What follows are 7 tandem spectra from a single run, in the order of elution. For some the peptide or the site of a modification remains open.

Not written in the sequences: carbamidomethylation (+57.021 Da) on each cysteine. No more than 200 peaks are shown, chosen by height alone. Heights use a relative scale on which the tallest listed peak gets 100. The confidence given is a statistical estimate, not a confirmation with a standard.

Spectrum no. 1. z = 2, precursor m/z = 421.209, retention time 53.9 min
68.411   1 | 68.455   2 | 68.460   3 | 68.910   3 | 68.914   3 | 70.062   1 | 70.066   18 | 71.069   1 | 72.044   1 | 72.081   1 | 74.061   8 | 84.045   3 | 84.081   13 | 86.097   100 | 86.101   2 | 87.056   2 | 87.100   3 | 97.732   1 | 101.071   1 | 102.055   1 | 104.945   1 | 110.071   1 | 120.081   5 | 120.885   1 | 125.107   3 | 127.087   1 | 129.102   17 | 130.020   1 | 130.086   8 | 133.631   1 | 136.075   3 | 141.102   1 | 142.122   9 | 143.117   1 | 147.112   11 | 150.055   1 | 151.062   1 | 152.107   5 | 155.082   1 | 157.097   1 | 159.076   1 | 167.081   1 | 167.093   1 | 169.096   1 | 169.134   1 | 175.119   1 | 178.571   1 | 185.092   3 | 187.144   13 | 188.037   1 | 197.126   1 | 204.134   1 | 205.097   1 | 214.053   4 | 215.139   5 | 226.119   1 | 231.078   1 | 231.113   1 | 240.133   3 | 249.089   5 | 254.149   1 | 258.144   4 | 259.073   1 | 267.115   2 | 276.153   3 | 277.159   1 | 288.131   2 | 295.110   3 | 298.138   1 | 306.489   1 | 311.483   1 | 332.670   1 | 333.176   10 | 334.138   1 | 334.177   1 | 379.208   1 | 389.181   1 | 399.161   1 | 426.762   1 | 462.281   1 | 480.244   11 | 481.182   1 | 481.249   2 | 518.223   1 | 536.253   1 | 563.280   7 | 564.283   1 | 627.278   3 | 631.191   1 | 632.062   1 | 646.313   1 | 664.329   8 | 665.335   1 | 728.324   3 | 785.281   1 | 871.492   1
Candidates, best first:
* LTGFM[Oxidation]EK - good
Bonds covered: 4 of 6
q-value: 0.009
Ion assignments: immonium T at 74.061; immonium E-H2O at 84.045; immonium K-NH3 at 84.081; immonium L/I at 86.097; immonium L/I M+1 at 87.100; immonium E at 102.055; immonium F at 120.081; y1-H2O at 129.102; y1-NH3 at 130.086; y1 at 147.112; internal TG at 159.076; a2 at 187.144; b2-H2O at 197.126; internal GF at 205.097; b2 at 215.139; b3-H2O at 254.149; y2-H2O at 258.144; internal FM[Oxidation]-CO at 267.115; y2 at 276.153; y2 M+1 at 277.159; internal FM[Oxidation] at 295.110; y5-CH4SO at 563.280; y5-CH4SO M+1 at 564.283; y5 at 627.278; y6-CH4SO at 664.329; y6-CH4SO M+1 at 665.335; y6 at 728.324

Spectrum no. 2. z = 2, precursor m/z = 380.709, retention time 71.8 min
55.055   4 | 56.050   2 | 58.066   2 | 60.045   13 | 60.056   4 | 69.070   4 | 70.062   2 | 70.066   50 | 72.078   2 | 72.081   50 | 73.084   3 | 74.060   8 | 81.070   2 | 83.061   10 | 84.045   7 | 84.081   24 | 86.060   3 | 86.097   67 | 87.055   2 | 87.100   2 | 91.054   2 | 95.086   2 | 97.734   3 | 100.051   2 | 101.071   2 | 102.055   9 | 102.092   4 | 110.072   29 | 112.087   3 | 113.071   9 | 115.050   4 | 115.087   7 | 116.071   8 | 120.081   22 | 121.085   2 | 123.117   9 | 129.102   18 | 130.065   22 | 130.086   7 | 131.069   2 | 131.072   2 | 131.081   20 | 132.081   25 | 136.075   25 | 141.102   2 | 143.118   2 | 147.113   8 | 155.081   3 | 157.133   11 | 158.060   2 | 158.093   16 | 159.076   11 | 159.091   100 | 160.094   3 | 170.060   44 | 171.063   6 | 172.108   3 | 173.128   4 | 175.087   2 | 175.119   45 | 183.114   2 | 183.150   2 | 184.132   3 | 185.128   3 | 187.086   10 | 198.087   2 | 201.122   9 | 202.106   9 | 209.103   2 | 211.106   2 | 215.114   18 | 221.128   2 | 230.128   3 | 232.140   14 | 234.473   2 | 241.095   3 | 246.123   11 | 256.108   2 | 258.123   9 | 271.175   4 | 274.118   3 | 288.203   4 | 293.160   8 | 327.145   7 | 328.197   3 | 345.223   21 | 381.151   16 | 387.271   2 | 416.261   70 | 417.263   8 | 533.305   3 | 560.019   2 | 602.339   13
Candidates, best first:
* ASWGAIR - fair
Ion assignments: immonium S at 60.045; immonium L/I at 86.097; immonium L/I M+1 at 87.100; immonium R-NH3 at 112.087; a2 at 131.081; y1-NH3 at 158.093; b2 at 159.076; immonium W at 159.091; immonium W M+1 at 160.094; y1 at 175.119; y2-NH3 at 271.175; y2 at 288.203; y5-NH3++ at 293.160; b3-H2O at 327.145; y4 at 416.261; y4 M+1 at 417.263; y5 at 602.339

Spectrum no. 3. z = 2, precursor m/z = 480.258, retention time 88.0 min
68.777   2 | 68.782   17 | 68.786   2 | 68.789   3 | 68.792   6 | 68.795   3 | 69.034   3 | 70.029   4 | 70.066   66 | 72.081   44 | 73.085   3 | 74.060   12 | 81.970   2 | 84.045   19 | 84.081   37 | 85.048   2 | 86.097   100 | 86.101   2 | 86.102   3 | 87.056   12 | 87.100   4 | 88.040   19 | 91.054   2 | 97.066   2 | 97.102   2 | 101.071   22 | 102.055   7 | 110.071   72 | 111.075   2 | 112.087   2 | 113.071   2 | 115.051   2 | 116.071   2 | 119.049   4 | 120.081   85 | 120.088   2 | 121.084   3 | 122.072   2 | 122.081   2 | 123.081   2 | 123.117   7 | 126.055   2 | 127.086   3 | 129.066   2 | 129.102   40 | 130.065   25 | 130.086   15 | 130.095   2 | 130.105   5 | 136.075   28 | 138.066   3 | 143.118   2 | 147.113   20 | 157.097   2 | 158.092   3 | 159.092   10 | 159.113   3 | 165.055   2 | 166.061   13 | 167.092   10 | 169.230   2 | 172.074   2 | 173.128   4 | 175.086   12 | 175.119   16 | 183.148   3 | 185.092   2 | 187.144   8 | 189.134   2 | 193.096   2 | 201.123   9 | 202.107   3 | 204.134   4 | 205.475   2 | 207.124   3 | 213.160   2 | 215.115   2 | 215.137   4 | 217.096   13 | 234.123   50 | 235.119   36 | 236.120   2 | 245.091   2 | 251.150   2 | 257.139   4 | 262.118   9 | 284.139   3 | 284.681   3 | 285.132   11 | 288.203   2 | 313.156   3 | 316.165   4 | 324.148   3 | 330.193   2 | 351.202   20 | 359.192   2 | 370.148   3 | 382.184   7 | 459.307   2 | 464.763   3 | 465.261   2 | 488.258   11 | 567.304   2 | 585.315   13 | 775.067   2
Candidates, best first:
* NFLPHFGK - firm
Bonds covered: 6 of 7
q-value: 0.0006
Ion assignments: immonium P at 70.066; immonium K-NH3 at 84.081; immonium L/I at 86.097; a1 at 87.056; immonium H at 110.071; immonium H M+1 at 111.075; immonium F at 120.081; immonium F M+1 at 121.084; y1-H2O at 129.102; y1-NH3 at 130.086; y1 at 147.113; y2 at 204.134; internal PH-CO at 207.124; a2 at 234.123; internal PH at 235.119; internal PH M+1 at 236.120; b2-NH3 at 245.091; internal HF-CO at 257.139; b2 at 262.118; internal HF at 285.132; y3 at 351.202; internal PHF at 382.184; y4 at 488.258; y5 at 585.315

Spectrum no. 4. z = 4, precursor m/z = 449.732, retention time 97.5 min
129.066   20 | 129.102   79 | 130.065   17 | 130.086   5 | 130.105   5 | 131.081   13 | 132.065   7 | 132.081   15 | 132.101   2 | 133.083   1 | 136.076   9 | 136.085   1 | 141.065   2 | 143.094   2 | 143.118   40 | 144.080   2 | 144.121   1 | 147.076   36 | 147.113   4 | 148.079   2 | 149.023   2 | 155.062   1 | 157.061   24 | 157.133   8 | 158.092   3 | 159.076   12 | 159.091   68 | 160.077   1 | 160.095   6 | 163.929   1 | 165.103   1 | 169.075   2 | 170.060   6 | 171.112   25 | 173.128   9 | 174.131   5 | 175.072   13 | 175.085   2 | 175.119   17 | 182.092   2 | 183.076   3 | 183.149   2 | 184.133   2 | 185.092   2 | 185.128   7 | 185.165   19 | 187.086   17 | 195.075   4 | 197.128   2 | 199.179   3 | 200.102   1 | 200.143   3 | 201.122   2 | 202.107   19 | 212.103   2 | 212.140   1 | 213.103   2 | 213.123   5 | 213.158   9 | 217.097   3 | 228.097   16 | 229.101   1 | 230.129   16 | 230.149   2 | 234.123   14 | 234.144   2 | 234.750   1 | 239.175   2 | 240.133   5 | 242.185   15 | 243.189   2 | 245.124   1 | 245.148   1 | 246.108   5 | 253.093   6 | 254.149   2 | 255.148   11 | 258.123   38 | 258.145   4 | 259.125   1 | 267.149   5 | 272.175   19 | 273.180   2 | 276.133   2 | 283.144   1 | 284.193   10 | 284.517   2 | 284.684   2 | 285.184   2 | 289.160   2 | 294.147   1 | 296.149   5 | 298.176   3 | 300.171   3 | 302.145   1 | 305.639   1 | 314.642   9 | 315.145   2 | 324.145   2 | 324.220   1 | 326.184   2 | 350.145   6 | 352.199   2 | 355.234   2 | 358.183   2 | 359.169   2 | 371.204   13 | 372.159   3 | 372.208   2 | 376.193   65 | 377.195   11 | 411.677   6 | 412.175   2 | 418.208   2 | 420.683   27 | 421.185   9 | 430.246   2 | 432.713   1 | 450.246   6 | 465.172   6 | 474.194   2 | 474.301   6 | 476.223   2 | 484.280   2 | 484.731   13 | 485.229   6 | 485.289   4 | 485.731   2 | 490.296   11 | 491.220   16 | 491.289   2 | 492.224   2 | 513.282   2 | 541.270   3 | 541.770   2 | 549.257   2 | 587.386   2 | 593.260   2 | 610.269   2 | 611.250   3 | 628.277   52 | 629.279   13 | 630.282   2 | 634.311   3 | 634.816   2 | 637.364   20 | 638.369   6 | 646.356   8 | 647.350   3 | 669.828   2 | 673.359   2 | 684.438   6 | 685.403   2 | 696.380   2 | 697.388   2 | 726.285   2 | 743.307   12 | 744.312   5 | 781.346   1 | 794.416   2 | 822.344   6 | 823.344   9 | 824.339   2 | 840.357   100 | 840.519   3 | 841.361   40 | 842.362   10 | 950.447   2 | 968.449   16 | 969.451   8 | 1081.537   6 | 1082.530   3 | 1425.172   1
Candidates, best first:
* SSAVLAWLKPDHDGGSR - firm
Bonds covered: 12 of 16
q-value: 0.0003
Ion assignments: internal SA-CO at 131.081; internal SA-H2O at 141.065; internal AV-CO at 143.118; internal AV-CO M+1 at 144.121; a2 at 147.076; a2 M+1 at 148.079; b2-H2O at 157.061; internal LA-CO at 157.133; y1-NH3 at 158.092; internal SA at 159.076; immonium W at 159.091; immonium W M+1 at 160.095; internal AV at 171.112; b2 at 175.072; y1 at 175.119; internal LA at 185.128; internal VL-CO at 185.165; internal VL at 213.158; b3-H2O at 228.097; b3-H2O M+1 at 229.101; internal AW-CO at 230.129; internal SAV-H2O at 240.133; internal LK at 242.185; internal LK M+1 at 243.189; y2-NH3 at 245.124; b3 at 246.108; internal DH at 253.093; internal AW at 258.123; internal SAV at 258.145; internal AW M+1 at 259.125; internal WL-CO at 272.175; internal WL-CO M+1 at 273.180; internal WL at 300.171; y3-NH3 at 302.145; y6-H2O++ at 305.639; y6++ at 314.642; y6++ M+1 at 315.145; internal PDH at 350.145; internal AVLA at 355.234; y4-H2O at 358.183; y4-NH3 at 359.169; y7++ at 372.159; y4 at 376.193; y4 M+1 at 377.195; y8-H2O++ at 411.677; y8-H2O++ M+1 at 412.175; y8++ at 420.683; y8++ M+1 at 421.185; internal PDHD at 465.172; y5-NH3 at 474.194; y9-NH3++ at 476.223; y9++ at 484.731; y9++ M+1 at 485.229; y9++ M+2 at 485.731; y5 at 491.220; y5 M+1 at 492.224; y10++ at 541.270; y10++ M+1 at 541.770; y6-H2O at 610.269; y6-NH3 at 611.250; y6 at 628.277; y6 M+1 at 629.279; y6 M+2 at 630.282; y11++ at 634.311; y11++ M+1 at 634.816; y12++ at 669.828; y7-NH3 at 726.285; y7 at 743.307; y7 M+1 at 744.312; y8-H2O at 822.344; y8 at 840.357; y8 M+1 at 841.361; y8 M+2 at 842.362; y9-H2O at 950.447; y9 at 968.449; y9 M+1 at 969.451; y10 at 1081.537

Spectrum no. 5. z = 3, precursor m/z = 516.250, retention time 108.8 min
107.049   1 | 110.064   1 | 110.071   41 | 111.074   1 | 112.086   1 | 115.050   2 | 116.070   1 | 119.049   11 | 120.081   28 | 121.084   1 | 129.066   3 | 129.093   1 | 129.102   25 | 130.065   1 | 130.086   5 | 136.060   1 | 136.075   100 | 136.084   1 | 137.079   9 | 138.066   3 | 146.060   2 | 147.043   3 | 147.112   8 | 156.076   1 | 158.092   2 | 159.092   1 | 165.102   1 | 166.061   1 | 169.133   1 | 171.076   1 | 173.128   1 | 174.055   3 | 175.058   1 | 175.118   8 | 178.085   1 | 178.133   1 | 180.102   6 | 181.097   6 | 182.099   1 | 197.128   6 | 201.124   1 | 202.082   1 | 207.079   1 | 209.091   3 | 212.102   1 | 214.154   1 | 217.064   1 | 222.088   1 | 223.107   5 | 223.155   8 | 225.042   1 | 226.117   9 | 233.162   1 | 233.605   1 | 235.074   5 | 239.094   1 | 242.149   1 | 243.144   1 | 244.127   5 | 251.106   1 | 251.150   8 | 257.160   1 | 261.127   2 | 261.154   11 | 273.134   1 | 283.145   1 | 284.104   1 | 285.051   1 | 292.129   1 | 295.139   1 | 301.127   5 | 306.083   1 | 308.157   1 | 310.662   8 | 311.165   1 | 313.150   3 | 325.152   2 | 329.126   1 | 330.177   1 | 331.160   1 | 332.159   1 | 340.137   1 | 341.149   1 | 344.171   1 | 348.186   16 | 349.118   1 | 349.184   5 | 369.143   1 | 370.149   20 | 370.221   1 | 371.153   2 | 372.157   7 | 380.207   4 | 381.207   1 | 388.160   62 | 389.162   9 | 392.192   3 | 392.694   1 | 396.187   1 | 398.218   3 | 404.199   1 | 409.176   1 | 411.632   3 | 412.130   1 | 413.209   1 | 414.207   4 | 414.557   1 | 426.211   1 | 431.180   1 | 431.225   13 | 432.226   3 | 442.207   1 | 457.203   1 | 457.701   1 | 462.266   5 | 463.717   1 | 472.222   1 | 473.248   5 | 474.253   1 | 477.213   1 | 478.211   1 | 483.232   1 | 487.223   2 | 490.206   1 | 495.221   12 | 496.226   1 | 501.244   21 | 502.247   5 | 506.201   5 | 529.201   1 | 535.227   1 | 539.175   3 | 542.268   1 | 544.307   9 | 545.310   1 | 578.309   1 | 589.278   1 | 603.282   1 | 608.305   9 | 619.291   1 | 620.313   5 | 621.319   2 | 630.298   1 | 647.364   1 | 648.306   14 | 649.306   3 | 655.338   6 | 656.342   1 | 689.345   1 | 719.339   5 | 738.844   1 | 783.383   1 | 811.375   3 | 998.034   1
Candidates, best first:
* SYHIFYQIM[Oxidation]SNK - firm
Bonds covered: 9 of 11
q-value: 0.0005
Ion assignments: immonium H at 110.071; immonium H M+1 at 111.074; immonium F at 120.081; immonium F M+1 at 121.084; y1-H2O at 129.102; y1-NH3 at 130.086; immonium Y at 136.075; immonium Y M+1 at 137.079; y1 at 147.112; internal SN at 202.082; internal M[Oxidation]S-CO at 207.079; internal QI-CO at 214.154; internal M[Oxidation]S-H2O at 217.064; a2 at 223.107; internal HI-CO at 223.155; internal M[Oxidation]S at 235.074; internal QI at 242.149; y2-H2O at 243.144; y2-NH3 at 244.127; internal HI at 251.150; internal IM[Oxidation] at 261.127; y2 at 261.154; internal YH-CO at 273.134; internal YQ at 292.129; internal YH at 301.127; y3-H2O at 330.177; y3-NH3 at 331.160; y3 at 348.186; internal M[Oxidation]SN at 349.118; b3-H2O at 370.149; b3-H2O M+1 at 371.153; b3 at 388.160; b3 M+1 at 389.162; internal HIF at 398.218; y4-CH4SO at 431.225; y4-CH4SO M+1 at 432.226; a4 at 473.248; a4 M+1 at 474.253; y4-H2O at 477.213; b4-H2O at 483.232; y4 at 495.221; y4 M+1 at 496.226; b4 at 501.244; b4 M+1 at 502.247; y5-CH4SO at 544.307; y5-CH4SO M+1 at 545.310; y5 at 608.305; a5 at 620.313; a5 M+1 at 621.319; b5-H2O at 630.298; b5 at 648.306; b5 M+1 at 649.306; y6-NH3 at 719.339; a6 at 783.383; b6 at 811.375

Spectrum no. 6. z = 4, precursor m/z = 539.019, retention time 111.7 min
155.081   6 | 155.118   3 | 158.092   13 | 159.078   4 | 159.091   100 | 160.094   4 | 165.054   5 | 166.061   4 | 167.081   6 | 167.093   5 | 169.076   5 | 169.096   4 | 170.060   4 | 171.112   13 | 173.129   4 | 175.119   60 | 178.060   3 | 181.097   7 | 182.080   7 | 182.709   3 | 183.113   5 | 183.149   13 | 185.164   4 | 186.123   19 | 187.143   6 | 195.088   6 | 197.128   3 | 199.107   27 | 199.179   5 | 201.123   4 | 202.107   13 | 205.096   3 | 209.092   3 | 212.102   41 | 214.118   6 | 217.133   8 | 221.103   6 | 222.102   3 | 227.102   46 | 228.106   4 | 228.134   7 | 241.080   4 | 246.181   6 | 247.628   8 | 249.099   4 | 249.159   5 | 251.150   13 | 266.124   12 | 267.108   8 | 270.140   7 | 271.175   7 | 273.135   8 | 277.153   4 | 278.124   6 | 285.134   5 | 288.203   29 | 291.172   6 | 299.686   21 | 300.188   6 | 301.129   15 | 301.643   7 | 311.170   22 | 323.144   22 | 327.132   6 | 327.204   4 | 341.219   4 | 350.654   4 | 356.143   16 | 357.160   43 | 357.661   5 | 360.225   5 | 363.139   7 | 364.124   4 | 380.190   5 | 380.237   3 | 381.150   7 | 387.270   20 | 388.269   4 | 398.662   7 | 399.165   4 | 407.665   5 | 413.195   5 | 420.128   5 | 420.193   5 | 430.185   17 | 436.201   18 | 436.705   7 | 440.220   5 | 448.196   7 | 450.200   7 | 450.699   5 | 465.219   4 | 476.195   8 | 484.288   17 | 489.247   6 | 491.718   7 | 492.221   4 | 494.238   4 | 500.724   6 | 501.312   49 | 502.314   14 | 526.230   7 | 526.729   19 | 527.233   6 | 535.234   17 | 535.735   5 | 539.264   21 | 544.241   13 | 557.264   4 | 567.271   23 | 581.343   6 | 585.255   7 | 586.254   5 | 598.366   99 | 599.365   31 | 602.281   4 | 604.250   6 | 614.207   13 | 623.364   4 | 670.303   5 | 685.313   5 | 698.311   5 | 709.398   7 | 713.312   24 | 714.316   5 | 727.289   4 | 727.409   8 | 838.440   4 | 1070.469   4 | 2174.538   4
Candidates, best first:
* HYFHQWTSLPEEPNVIR - firm
Bonds covered: 13 of 16
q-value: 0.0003
Ion assignments: y1-NH3 at 158.092; immonium W at 159.091; immonium W M+1 at 160.094; internal SL-CO at 173.129; y1 at 175.119; internal SL-H2O at 183.113; internal NV-CO at 186.123; internal PE-CO at 199.107; internal SL at 201.123; internal PE-H2O at 209.092; internal PN at 212.102; internal NV at 214.118; internal PE at 227.102; internal PE M+1 at 228.106; internal HQ at 266.124; y2-NH3 at 271.175; a2 at 273.135; internal FH at 285.134; y2 at 288.203; y5-NH3++ at 291.172; y5++ at 299.686; y5++ M+1 at 300.188; b2 at 301.129; internal PNV at 311.170; internal NVI at 327.204; internal PEE at 356.143; b5++ at 357.160; b5++ M+1 at 357.661; y3 at 387.270; internal FHQ at 413.195; b3-H2O at 430.185; b3 at 448.196; b6++ at 450.200; b6++ M+1 at 450.699; y4-NH3 at 484.288; b7-H2O++ at 491.718; b7-H2O++ M+1 at 492.221; b7++ at 500.724; y4 at 501.312; y4 M+1 at 502.314; b8-H2O++ at 535.234; b8-H2O++ M+1 at 535.735; b8++ at 544.241; a4 at 557.264; y5-NH3 at 581.343; b4 at 585.255; b4 M+1 at 586.254; y5 at 598.366; y5 M+1 at 599.365; y6-H2O at 709.398; b5 at 713.312; b5 M+1 at 714.316; y6 at 727.409; y7-H2O at 838.440

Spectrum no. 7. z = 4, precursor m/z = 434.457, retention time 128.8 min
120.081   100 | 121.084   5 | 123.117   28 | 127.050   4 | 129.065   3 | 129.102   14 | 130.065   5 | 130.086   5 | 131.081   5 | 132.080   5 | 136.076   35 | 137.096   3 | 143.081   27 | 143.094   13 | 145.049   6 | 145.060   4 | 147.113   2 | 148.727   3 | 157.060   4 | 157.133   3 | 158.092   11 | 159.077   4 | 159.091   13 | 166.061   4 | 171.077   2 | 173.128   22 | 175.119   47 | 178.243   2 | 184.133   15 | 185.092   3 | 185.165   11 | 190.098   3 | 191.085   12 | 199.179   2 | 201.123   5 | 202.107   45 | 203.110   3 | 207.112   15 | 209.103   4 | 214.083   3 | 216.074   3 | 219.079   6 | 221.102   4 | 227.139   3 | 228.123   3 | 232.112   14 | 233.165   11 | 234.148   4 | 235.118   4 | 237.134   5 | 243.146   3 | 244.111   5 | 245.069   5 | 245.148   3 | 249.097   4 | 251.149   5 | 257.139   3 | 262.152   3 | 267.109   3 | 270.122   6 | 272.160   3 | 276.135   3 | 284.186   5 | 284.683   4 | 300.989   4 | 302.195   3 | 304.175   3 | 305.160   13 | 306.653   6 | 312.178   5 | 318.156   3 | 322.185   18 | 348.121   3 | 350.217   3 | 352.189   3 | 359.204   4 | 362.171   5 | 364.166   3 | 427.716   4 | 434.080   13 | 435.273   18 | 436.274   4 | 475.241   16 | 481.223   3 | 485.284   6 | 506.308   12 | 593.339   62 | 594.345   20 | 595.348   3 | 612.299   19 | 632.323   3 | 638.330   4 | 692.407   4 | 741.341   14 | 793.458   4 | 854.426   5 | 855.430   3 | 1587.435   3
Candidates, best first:
* SMEWFTVIEHYHR - firm
Bonds covered: 9 of 12
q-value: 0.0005
Ion assignments: immonium F at 120.081; immonium F M+1 at 121.084; immonium Y at 136.076; y1-NH3 at 158.092; immonium W at 159.091; y1 at 175.119; a2 at 191.085; b2 at 219.079; y4++ at 306.653; y2 at 312.178; b3 at 348.121; y8+++ at 352.189; y5-H2O++ at 362.171; y6++ at 427.716; y3 at 475.241; y4 at 612.299; y5 at 741.341; y6 at 854.426; y6 M+1 at 855.430
Likely interfering peptide: GSSFQTVSALFR/3 at m/z 433.89, with b2 at 145.060; y2 at 322.185; y3 at 435.273; y4 at 506.308; y5 at 593.339; y6 at 692.407; y7 at 793.458

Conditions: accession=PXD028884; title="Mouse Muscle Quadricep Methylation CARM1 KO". This one is from Mus musculus. Sample conditions: material: quadriceps muscle; genotype: CARM1 muscle knockout; extract: monomethyl arginine immunoaffinity enrichment. The proteins had been digested by trypsin. For these measurements the instrument was Q Exactive HF and fragmentation was done by HCD.